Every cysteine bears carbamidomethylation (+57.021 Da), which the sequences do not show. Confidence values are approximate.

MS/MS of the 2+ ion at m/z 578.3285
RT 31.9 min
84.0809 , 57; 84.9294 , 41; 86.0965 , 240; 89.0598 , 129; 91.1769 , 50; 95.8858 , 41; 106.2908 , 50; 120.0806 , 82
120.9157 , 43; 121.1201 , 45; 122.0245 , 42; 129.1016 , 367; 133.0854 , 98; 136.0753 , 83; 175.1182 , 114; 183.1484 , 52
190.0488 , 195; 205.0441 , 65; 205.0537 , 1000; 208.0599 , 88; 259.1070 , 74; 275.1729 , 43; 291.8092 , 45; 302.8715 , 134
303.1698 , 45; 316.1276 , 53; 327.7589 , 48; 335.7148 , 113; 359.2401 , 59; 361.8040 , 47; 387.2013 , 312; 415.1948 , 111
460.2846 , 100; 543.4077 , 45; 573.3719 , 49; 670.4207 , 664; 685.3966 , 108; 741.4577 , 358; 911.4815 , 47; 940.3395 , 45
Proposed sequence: (pyro)-QFGVAPLTIAR, almost certain
Modifications: cyclisation to pyroglutamate on the N-terminus
Precursor mass error: -2.0 ppm
Explained intensity: 43%
Cleavages seen: 8 of 10
Residues the ladder does not order: Q1-F2, I9-A10
Matched peaks: y(1) (175.1182), y(3) (359.2401), y(4) (460.2846), y(5) (573.3719), y(6) (670.4207), y(6)^2 (335.7148), y(7) (741.4577), b(2) (259.1070), b(3) (316.1276), b(4) (415.1948), a(4) (387.2013), imm L/I (86.0965), imm F (120.0806)

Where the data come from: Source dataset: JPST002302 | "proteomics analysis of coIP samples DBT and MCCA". The biological material was derived from Mus musculus. Conditions of this sample: genotype: wild type; treatment: anti-DBT antibody pull-down. The digestion used trypsin. The instrument was Q Exactive, and the fragmentation method was HCD.